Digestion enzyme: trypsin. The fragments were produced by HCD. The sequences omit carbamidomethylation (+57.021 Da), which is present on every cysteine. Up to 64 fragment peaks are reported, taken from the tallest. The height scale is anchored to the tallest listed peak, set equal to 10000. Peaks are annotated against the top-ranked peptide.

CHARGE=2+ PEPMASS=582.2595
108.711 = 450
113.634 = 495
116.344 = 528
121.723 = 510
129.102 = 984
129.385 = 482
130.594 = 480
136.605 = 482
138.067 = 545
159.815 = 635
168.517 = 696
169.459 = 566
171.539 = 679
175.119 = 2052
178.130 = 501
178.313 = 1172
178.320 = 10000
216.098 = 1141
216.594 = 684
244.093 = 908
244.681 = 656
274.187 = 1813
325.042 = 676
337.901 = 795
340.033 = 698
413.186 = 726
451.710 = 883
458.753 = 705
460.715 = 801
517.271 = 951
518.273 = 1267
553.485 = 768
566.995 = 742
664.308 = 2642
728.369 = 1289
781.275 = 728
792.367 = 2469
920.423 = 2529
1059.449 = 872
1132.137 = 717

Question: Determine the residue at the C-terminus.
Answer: Arginine, i.e. R.

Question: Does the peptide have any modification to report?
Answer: Yes, report oxidation on M5.

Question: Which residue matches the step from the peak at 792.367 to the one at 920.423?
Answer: Gap: 128.056 | Match: glutamine (Q) | Residue mass: 128.059

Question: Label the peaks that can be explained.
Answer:
- y1, 175.119
- y2, 274.187
- y4, 517.271
- y5, 664.308
- y6, 792.367
- y7, 920.423
- y7^2+, 460.715
- b2, 244.093
- y6-64, 728.369
- y7-18^2+, 451.710
- a2, 216.098

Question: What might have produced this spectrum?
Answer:
1) NEQQM[Oxidation]NEVR: 99%

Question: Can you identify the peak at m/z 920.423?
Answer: m/z 920.423 is assigned as y7, that is, the last 7 residues (QQMNEVR), charge 1+.

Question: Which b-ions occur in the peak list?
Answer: b2.

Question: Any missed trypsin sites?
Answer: No, none.